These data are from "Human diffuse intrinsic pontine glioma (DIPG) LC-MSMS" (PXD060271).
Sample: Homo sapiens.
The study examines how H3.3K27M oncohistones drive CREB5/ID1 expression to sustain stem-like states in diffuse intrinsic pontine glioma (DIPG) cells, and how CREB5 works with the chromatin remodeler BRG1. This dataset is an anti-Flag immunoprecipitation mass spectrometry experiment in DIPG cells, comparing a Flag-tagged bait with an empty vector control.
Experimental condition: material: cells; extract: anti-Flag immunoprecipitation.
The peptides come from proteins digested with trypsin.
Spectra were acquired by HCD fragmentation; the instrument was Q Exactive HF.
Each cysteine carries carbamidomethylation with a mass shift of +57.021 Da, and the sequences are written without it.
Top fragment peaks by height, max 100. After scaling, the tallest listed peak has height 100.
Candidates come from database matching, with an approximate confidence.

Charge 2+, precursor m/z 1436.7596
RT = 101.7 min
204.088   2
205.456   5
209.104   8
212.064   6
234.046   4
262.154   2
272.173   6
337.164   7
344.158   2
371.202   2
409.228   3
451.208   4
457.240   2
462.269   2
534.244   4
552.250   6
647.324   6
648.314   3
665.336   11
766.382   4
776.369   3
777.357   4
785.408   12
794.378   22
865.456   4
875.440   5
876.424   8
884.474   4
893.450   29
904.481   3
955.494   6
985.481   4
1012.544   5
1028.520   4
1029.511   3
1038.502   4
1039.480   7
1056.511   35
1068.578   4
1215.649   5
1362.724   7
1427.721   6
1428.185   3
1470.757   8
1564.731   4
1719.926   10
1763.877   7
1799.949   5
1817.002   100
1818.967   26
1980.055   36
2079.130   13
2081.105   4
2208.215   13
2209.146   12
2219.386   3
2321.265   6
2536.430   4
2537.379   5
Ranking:
#1 AHQNTLEVYPPFLFFLAVGGVYHPR (high)
Monoisotopic mass: 2871.4861 Da
Matched intensity: 76%
Bond coverage: 17 of 24
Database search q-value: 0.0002
Measured neutral mass: 2871.505 Da
Order not fixed by the main ion series: A1-H2, P11-L13, G19-Y22, P24-R25
Matched peaks: 209.104 (b2), 272.173 (y2), 337.164 (b3), 344.158 (internal QNT), 409.228 (y3), 451.208 (b4), 457.240 (internal QNTL), 534.244 (b5-H2O), 552.250 (b5), 647.324 (b6-H2O), 648.314 (b6-NH3), 665.336 (b6), 766.382 (a7), 776.369 (b7-H2O), 777.357 (b7-NH3), 785.408 (y7), 794.378 (b7), 865.456 (a8), 875.440 (b8-H2O), 876.424 (b8-NH3), 884.474 (y8), 893.450 (b8), 955.494 (y9), 1028.520 (a9), 1038.502 (b9-H2O), 1039.480 (b9-NH3), 1056.511 (b9), 1068.578 (y10), 1215.649 (y11), 1362.724 (y12), 1427.721 (precursor-H2O^2), 1719.926 (y15), 1799.949 (y16-NH3), 1817.002 (y16), 1980.055 (y17), 2079.130 (y18), 2321.265 (y20)